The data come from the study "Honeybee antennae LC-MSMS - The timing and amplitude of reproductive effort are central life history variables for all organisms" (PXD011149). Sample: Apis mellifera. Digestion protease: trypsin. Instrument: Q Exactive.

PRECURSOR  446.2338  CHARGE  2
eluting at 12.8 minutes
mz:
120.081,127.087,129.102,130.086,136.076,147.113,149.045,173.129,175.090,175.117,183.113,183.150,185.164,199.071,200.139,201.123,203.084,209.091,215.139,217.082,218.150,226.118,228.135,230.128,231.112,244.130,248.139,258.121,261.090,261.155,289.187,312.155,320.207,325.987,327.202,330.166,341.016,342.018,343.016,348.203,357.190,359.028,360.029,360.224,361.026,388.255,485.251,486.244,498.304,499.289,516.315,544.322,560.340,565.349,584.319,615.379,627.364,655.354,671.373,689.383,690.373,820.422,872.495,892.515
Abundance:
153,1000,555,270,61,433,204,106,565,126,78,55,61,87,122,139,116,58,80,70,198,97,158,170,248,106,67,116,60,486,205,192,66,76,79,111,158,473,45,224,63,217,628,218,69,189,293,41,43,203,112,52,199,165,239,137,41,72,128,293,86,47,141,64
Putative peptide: AMESLVNK
Assignment confidence: 0.99
Modifications: none | Theoretical neutral mass: 890.4532 Da | Intensity explained: 33% | Organism: Apis mellifera | Measured neutral mass: 890.453 Da | Stretches of unproven order: S4-L5
Fragment ions:
129.10: y1-H2O
130.09: y1-NH3
147.11: y1
175.09: a2
203.08: b2
244.13: y2-NH3
261.16: y2
312.16: internal ESL-H2O
327.20: internal LVN
330.17: internal ESL
360.22: y3
560.34: y5
671.37: y6-H2O
689.38: y6
820.42: y7
Likely co-fragmented peptide: QFVQVAAK, charge 2, m/z 445.76; its peaks: y2 218.15, y3 289.19, y4 388.26, y5 516.32, y6 615.38